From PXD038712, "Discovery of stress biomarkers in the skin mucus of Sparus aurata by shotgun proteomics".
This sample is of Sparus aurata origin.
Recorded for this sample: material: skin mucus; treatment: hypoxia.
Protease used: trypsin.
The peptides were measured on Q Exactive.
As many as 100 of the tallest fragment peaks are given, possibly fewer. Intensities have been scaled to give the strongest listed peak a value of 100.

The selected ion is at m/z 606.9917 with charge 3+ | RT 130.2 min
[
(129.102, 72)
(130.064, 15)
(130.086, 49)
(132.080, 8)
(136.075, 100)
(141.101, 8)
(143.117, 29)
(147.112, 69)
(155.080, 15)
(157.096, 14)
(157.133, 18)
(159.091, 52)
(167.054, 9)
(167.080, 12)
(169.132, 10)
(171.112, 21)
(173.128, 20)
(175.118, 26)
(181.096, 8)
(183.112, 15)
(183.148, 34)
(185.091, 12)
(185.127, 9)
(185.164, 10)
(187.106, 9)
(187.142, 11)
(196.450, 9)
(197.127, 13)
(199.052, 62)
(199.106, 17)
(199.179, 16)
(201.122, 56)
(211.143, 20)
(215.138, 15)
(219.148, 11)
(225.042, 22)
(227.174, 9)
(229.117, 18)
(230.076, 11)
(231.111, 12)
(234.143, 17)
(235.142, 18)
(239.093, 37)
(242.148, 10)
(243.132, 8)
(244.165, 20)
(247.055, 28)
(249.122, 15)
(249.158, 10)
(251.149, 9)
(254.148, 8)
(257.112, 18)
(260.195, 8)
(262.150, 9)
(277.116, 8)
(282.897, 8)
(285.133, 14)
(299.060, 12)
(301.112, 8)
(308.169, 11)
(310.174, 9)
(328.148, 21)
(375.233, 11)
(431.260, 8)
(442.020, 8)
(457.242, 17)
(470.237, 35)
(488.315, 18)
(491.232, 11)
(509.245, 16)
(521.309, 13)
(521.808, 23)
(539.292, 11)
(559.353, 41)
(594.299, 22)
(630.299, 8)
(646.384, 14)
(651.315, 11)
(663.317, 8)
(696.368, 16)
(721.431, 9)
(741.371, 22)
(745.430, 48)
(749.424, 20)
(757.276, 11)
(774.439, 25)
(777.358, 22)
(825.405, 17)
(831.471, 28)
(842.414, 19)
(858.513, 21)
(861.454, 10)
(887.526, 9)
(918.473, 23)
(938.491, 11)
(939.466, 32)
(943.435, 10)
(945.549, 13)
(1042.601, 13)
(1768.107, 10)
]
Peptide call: AVHSNPGNPSLWALLSR (confidence 99%)
Modified residues: none
Monoisotopic mass: 1817.9537 Da
Protein's organism: Sparus aurata
Stretches of unproven order: A1-V2, S4-N5, P6-G7
Peak annotations: 159.091 (W immonium); 745.430 (y6); 559.353 (y5); 143.117 (a2); 175.118 (y1); 521.808 (y9++); 777.358 (b8); 858.513 (y7); 171.112 (b2); 488.315 (y4); 509.245 (b5); 1042.601 (y9); 945.549 (y8); 375.233 (y3); 308.169 (b3); 491.232 (b5-H2O); 943.435 (b10-H2O); 262.150 (y2); 663.317 (b7)